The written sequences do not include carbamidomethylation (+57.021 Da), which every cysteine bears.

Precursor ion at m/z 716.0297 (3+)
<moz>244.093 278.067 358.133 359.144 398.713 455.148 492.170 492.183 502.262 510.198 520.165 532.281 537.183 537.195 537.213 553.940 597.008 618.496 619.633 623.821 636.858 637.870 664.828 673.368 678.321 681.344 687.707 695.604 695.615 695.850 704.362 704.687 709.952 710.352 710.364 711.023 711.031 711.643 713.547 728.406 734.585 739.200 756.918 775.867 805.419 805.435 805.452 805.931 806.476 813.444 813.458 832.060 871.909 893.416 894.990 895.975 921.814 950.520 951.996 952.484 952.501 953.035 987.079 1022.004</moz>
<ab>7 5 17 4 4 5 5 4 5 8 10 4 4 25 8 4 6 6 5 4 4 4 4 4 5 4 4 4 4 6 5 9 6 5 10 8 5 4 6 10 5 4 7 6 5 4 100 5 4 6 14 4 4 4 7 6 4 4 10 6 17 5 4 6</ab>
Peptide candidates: not identified

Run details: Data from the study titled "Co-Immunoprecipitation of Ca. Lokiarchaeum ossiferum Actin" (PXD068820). The sample was sourced from Candidatus Lokiarchaeum ossiferum. Experimental condition: material: formaldehyde-crosslinked cell lysate; treatment: IgG beads (control); extract: immunoprecipitation, on-bead digest. Digestion enzyme: trypsin. Spectra from timsTOF HT.